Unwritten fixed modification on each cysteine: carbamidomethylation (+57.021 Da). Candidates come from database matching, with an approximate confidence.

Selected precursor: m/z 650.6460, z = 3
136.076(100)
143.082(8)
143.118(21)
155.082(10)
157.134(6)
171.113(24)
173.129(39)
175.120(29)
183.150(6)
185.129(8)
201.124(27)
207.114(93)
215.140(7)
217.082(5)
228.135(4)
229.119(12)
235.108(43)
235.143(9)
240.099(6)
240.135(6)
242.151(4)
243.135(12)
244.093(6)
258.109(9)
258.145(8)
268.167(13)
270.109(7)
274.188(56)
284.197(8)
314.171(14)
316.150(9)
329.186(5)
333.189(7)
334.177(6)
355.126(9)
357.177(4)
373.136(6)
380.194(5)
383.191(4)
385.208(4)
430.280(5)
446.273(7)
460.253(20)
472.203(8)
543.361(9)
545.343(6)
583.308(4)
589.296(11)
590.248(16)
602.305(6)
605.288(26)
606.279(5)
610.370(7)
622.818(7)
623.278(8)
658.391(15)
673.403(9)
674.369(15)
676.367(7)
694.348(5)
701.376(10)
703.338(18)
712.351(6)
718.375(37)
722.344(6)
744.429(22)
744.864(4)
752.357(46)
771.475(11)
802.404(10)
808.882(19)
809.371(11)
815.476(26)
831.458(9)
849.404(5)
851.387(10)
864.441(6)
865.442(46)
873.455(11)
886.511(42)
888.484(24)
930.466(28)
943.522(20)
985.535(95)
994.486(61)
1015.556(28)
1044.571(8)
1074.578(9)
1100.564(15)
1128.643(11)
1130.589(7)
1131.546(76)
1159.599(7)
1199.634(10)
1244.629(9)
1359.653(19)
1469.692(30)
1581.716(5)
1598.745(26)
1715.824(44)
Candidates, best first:
1. AYVEQDLHEIYEGEVR 99%
PTMs: none | Elemental formula: C86H128N22O30 | Theoretical neutral mass: 1948.9167 Da | Mass error: -0.3 ppm | Share of listed intensity explained: 49% | Cleavages seen: 12 of 15 | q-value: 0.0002 | Protein's organism: Streptomyces rimosus | Measured neutral mass: 1948.916 Da | Residues whose order the peaks leave open: A1-Y2, E4-Q5, G13-E14
Ion assignments:
mz,ion
136.08,imm(Y)
175.12,y1
201.12,int. VE-CO
207.11,a2
215.14,int. EI-CO
229.12,int. VE
235.11,b2
240.10,int. EQ-H2O
243.14,int. EI
244.09,int. QD
258.11,int. EQ
274.19,y2
334.18,b3
355.13,int. EQD-H2O
357.18,int. VEQ
373.14,int. EQD
380.19,int. LHE
460.25,y4
472.20,int. VEQD
589.30,y5
622.82,y10++
752.36,y6
808.88,y13++
849.40,y14-H2O++
865.44,y7
994.49,y8
1131.55,y9
1244.63,y10
1359.65,y11
1469.69,y12-H2O
1598.75,y13-H2O
1715.82,y14

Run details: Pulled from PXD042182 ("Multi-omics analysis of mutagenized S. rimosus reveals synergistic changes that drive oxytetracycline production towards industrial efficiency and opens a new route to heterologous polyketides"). Organism(s): Streptomyces rimosus subsp. rimosus. The sample: material: cells. The protein sample was treated with trypsin for digestion. Analysis was carried out on Q Exactive HF. Multiply charged fragments may be listed at their singly charged m/z, since the data were charge-deconvoluted.